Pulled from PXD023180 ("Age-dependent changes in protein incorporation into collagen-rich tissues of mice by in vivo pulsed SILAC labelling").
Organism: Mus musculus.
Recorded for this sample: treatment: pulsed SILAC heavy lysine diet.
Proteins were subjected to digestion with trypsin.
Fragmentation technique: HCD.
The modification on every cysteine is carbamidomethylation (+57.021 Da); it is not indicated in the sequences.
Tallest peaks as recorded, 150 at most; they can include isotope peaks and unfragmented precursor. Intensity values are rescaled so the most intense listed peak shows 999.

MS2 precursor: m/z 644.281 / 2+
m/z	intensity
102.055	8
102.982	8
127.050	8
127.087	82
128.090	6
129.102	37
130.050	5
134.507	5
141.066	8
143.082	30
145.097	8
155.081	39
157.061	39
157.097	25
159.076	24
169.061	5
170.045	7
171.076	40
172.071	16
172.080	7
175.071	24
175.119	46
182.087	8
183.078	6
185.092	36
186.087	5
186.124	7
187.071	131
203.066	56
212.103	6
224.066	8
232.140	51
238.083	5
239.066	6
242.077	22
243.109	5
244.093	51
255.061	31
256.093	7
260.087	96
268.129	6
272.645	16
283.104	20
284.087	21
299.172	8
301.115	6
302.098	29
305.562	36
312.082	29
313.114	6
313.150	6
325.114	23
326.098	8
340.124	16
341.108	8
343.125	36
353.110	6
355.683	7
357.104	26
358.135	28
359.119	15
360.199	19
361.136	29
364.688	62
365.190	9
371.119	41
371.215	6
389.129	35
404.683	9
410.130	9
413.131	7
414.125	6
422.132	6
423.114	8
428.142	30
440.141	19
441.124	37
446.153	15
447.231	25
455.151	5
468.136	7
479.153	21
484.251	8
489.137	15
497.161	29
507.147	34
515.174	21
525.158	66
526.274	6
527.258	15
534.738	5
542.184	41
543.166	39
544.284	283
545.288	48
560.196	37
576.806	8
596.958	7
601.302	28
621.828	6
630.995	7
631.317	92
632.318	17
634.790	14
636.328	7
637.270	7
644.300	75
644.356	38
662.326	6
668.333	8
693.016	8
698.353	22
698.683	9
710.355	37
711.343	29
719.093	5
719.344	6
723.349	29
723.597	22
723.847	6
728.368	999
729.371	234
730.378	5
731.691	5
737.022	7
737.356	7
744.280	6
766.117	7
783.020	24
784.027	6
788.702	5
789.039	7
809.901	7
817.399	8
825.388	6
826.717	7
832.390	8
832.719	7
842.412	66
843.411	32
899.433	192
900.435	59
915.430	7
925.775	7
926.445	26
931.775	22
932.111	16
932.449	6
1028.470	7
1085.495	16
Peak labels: 175.12: y1, 232.14: y2, 360.20: y3, 447.23: y4, 544.28: y5, 631.32: y6, 728.37: y7, 364.69: y7++, 842.41: y8, 899.43: y9, 1028.47: y10, 1085.50: y11, 203.07: b2, 260.09: b3, 389.13: b4, 446.15: b5, 560.20: b6, 744.28: b8, 526.27: y5-H2O, 527.26: y5-NH3, 710.36: y7-H2O, 711.34: y7-NH3, 355.68: y7-H2O++, 825.39: y8-NH3, 534.74: y11-NH3++, 242.08: b3-H2O, 371.12: b4-H2O, 428.14: b5-H2O, 542.18: b6-H2O, 543.17: b6-NH3, 175.07: a2, 361.14: a4, 157.10: int(PS-CO), 159.08: int(GE-CO), 169.06: int(GE-H2O), 172.07: int(GN), 185.09: int(PS), 186.09: int(QG), 187.07: int(GE), 212.10: int(NP), 244.09: int(GEG), 283.10: int(EGN-H2O), 284.09: int(DGE-H2O), 301.12: int(EGN), 302.10: int(DGE), 313.15: int(PSQ), 358.14: int(GEGN), 359.12: int(DGEG), 102.06: imm E, 365.19: y7++ isotope, 545.29: y5 isotope, 632.32: y6 isotope, 729.37: y7 isotope, 730.38: y7 2nd isotope, 843.41: y8 isotope, 900.44: y9 isotope
Best match: SDGEGNPSPSQGR
Certainty: confident
Modified residues: none
Molecular formula: C49H78N18O23
Share of listed intensity explained: 69%
Bonds covered: 11 of 12
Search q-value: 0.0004
Organism: Mus musculus
Observed mass: 1286.547 Da
Termini: one end was not made by the enzyme
Order taken from the database: S1-D2